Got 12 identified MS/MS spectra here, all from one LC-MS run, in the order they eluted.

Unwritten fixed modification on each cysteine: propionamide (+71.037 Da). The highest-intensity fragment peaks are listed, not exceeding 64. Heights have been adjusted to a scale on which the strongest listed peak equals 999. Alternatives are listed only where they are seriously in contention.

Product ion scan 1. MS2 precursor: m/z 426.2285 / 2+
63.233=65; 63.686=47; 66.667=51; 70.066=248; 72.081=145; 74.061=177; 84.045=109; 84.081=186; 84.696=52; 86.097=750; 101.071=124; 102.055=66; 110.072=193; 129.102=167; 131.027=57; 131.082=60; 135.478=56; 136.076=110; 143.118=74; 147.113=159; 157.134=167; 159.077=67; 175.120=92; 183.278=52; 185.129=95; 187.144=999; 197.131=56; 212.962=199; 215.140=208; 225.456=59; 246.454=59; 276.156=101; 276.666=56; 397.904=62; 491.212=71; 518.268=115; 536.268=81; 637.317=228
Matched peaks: 147.11 [y1], 276.16 [y2], 536.27 [y4], 637.32 [y5], 215.14 [b2], 129.10 [y1-H2O], 518.27 [y4-H2O], 197.13 [b2-H2O], 74.06 [a1], 187.14 [a2], 491.21 [int(TPYE)], 70.07 [imm P], 84.05 [imm E-H2O], 84.08 [imm K-NH3], 86.10 [imm L/I], 102.06 [imm E], 136.08 [imm Y]
Best match: TITPYEK, probability 0.95
Explained intensity: 68%
Cleavages seen: 4 of 6
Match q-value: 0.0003

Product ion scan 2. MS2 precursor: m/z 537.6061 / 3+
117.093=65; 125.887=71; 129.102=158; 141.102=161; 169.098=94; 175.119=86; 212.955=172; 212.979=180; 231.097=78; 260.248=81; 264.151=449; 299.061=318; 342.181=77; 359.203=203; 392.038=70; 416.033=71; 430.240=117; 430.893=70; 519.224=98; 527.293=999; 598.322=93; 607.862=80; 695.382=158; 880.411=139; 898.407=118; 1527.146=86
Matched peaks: 175.12 [y1], 359.20 [y3], 430.24 [y4], 527.29 [y5], 264.15 [y5 2+], 695.38 [y7], 898.41 [b8-H2O], 231.10 [a2], 141.10 [int(PA-CO)], 169.10 [int(PA)]
Best match: EEVEKAETPAPAPSR, probability 0.90
Explained intensity: 57%
Cleavages seen: 5 of 14
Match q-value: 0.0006

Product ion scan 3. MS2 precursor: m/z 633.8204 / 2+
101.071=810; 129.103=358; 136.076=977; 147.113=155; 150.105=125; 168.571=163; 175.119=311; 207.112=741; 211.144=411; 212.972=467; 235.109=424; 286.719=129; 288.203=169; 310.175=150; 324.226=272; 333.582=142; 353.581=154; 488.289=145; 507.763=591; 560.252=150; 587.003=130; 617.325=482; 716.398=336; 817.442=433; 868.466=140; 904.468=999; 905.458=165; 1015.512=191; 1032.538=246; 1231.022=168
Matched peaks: 175.12 [y1], 288.20 [y2], 488.29 [y4], 617.33 [y5], 716.40 [y6], 817.44 [y7], 904.47 [y8], 1032.54 [y9], 235.11 [b2], 1015.51 [y9-NH3], 507.76 [y9-H2O 2+], 207.11 [a2], 101.07 [imm Q], 136.08 [imm Y]
Best match: YAQSTVEEALR, probability 0.99
Explained intensity: 68%
Cleavages seen: 8 of 10
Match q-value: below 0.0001

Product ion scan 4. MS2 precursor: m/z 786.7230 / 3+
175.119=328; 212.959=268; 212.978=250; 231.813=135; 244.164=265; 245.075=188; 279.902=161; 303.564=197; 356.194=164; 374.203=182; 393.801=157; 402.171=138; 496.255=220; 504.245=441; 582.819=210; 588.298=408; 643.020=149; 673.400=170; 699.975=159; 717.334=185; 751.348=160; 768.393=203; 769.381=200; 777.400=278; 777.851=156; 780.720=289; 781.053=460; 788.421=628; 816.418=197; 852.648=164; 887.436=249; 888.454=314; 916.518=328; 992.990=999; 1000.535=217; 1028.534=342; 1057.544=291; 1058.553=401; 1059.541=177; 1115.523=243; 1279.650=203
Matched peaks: 175.12 [y1], 673.40 [y6], 788.42 [y7], 916.52 [y8], 582.82 [y10 2+], 1279.65 [y11], 992.99 [y18 2+], 1115.52 [y21 2+], 374.20 [b4], 356.19 [b4-H2O], 780.72 [precursor-H2O 3+], 781.05 [precursor-NH3 3+]
Best match: KGSTPGYSATEDTFKDTANLVR, probability 0.90
Explained intensity: 39%
Cleavages seen: 8 of 21
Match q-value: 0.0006

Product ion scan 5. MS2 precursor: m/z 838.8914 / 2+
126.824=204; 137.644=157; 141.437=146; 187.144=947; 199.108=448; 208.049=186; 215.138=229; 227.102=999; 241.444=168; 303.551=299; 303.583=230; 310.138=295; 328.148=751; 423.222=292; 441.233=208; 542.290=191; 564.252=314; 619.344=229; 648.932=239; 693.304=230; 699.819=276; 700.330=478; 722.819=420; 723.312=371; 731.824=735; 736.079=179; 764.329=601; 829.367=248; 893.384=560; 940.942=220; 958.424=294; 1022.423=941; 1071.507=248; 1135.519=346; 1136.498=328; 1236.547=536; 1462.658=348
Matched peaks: 564.25 [y4], 693.30 [y5], 764.33 [y6], 893.38 [y7], 1022.42 [y8], 1135.52 [y9], 1236.55 [y10], 1462.66 [y12], 731.82 [y12 2+], 215.14 [b2], 441.23 [b4], 542.29 [b5], 958.42 [y8-CH4SO], 1071.51 [y9-CH4SO], 722.82 [y12-H2O 2+], 723.31 [y12-NH3 2+], 423.22 [b4-H2O], 187.14 [a2], 199.11 [int(PE-CO)], 227.10 [int(PE)], 310.14 [int(PET-H2O)], 328.15 [int(PET)]
Best match: TLPETIEEAENM(+15.99)QR, probability 0.99
Explained intensity: 74%
Cleavages seen: 8 of 13
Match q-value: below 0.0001

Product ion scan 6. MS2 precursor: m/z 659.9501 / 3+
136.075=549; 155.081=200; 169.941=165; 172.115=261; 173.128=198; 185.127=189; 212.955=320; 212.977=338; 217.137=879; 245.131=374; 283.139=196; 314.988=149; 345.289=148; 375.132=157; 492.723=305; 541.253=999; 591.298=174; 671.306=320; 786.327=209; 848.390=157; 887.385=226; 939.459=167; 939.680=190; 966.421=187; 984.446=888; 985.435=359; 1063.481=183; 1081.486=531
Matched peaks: 671.31 [y5], 786.33 [y6], 887.39 [y7], 984.45 [y8], 492.72 [y8 2+], 1081.49 [y9], 541.25 [y9 2+], 245.13 [b2], 966.42 [y8-H2O], 1063.48 [y9-H2O], 217.14 [a2], 375.13 [int(MEN)], 136.08 [imm Y]
Best match: MLYDMENPPTDEYFGR, probability 0.90
Explained intensity: 64%
Cleavages seen: 6 of 15
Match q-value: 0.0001

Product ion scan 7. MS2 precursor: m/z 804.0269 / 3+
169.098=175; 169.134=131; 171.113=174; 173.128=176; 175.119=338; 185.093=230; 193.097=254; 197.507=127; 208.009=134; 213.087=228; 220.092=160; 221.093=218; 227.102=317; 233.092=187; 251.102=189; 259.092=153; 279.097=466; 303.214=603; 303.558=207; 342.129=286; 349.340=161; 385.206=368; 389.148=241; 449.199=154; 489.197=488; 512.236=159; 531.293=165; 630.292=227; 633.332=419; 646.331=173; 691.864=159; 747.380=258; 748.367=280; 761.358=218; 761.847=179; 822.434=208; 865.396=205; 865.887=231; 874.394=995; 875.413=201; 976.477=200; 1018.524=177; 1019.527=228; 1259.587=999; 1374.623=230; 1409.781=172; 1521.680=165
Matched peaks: 175.12 [y1], 303.21 [y2], 633.33 [y6], 748.37 [y7], 976.48 [y9], 1259.59 [y12], 630.29 [y12 2+], 1374.62 [y13], 1521.68 [y14], 874.39 [y16 2+], 279.10 [b2], 449.20 [b4], 865.40 [y16-H2O 2+], 865.89 [y16-NH3 2+], 251.10 [a2], 169.10 [int(PA)], 171.11 [int(LG)], 185.09 [int(DP-CO)], 213.09 [int(DP)], 227.10 [int(PE)], 342.13 [int(DPE)], 385.21 [int(DLGV)], 489.20 [int(DPEF)], 512.24 [int(PADDL)]
Best match: YDLGVDPEFDPADDLDGGTDKR, probability 0.99
Explained intensity: 65%
Cleavages seen: 11 of 21
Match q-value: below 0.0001

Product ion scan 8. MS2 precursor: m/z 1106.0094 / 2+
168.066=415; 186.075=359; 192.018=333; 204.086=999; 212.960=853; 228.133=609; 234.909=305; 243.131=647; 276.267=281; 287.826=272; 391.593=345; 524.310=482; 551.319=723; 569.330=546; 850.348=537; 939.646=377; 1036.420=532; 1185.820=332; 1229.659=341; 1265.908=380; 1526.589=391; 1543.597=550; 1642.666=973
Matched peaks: 850.35 [y7], 1036.42 [y8], 1543.60 [y12], 1642.67 [y13], 243.13 [b2], 569.33 [b5], 1526.59 [y12-NH3], 551.32 [b5-H2O], 228.13 [int(LN)]
Best match: ELLNVVQDYTWEENSDEK, probability 0.90
Explained intensity: 48%
Cleavages seen: 5 of 17
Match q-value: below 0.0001

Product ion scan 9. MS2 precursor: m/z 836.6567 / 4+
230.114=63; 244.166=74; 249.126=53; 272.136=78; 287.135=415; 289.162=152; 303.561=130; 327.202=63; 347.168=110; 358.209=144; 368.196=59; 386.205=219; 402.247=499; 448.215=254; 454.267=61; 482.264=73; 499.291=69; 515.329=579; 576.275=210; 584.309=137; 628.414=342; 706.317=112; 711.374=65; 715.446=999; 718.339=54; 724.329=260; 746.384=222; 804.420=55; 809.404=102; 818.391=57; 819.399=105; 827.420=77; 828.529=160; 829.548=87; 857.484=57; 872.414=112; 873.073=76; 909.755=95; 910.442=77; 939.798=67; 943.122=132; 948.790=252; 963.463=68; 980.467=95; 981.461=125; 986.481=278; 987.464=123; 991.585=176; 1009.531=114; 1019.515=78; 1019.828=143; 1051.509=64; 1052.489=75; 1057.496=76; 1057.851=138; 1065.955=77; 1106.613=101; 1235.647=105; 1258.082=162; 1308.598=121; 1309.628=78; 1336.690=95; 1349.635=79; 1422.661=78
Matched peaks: 289.16 [y2], 402.25 [y3], 515.33 [y4], 628.41 [y5], 715.45 [y6], 828.53 [y7], 991.59 [y8], 1106.61 [y9], 1235.65 [y10], 1336.69 [y11], 804.42 [y13 2+], 981.46 [b24 3+], 272.14 [y2-NH3], 327.20 [int(TKP)]
Best match: VGTRCCTKPESERM(+15.99)PCTEDYLSLILNR, probability 0.90
Explained intensity: 37%
Cleavages seen: 11 of 26
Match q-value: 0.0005

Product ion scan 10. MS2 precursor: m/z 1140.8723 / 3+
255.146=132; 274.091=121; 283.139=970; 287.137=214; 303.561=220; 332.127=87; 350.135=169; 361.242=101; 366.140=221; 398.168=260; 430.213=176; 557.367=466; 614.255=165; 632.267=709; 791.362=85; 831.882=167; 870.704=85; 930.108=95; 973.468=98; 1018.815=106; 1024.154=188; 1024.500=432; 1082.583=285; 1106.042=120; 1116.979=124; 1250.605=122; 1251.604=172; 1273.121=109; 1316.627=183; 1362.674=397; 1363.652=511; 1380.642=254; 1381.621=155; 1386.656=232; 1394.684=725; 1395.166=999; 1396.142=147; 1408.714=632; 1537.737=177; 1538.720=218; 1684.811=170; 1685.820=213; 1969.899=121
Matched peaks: 361.24 [y3], 557.37 [y5], 1082.58 [y9], 1408.71 [y12], 1537.74 [y13], 1684.81 [y14], 1106.04 [y18 2+], 1394.68 [y23 2+], 1024.15 [y26 3+], 350.14 [b3], 632.27 [b6], 1362.67 [y23-CH4SO 2+], 332.13 [b3-H2O], 614.26 [b6-H2O], 283.14 [int(PGQ)], 398.17 [int(DPGQ)], 1685.82 [y14 isotope]
Best match: FSDPGQPM(+15.99)SFVLEFHFEPNDYFTNPVLTK selected as M+1, probability 0.90
Explained intensity: 51%
Cleavages seen: 9 of 28

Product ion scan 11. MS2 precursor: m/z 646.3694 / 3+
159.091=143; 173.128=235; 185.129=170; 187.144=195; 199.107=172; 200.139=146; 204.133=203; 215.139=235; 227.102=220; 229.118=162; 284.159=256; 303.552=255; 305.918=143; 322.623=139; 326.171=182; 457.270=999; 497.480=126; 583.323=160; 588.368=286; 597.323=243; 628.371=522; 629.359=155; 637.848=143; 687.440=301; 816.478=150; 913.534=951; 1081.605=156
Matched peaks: 204.13 [y2], 588.37 [y6], 687.44 [y7], 816.48 [y8], 913.53 [y9], 457.27 [y9 2+], 1081.61 [y11], 628.37 [b6], 284.16 [b3-H2O], 185.13 [int(AL)], 187.14 [int(TI-CO)], 199.11 [int(PE-CO)], 215.14 [int(TI)], 227.10 [int(PE)], 229.12 [int(LD)], 326.17 [int(LDP)], 597.32 [int(PEVSAL)]
Best match: STIVNLLDPAPEVSALIGK, probability 0.90
Explained intensity: 77%
Cleavages seen: 7 of 18
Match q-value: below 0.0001

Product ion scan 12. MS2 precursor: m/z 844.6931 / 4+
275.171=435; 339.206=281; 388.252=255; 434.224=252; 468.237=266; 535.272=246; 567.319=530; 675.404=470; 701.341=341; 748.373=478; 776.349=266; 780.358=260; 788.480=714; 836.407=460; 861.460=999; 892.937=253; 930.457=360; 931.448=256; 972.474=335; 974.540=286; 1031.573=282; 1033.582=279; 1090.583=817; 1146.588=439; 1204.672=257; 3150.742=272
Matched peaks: 275.17 [y3], 388.25 [y4], 675.40 [y7], 788.48 [y8], 1090.58 [y11], 776.35 [b7], 972.47 [b9], 836.41 [b16 2+]
Best match: EKGFDQAPVVDESGVILGMVTLGNMLSSLLAGK, probability 0.90
Explained intensity: 37%
Cleavages seen: 8 of 32
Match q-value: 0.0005

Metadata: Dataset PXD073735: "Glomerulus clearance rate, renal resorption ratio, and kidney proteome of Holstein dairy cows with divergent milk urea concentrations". This one is from Bos taurus. Experimental condition: strain: German Holstein; material: kidney cortex and medulla; medium: total mixed ration, 15% crude protein. The digestion used trypsin. Instrument = Q Exactive HF.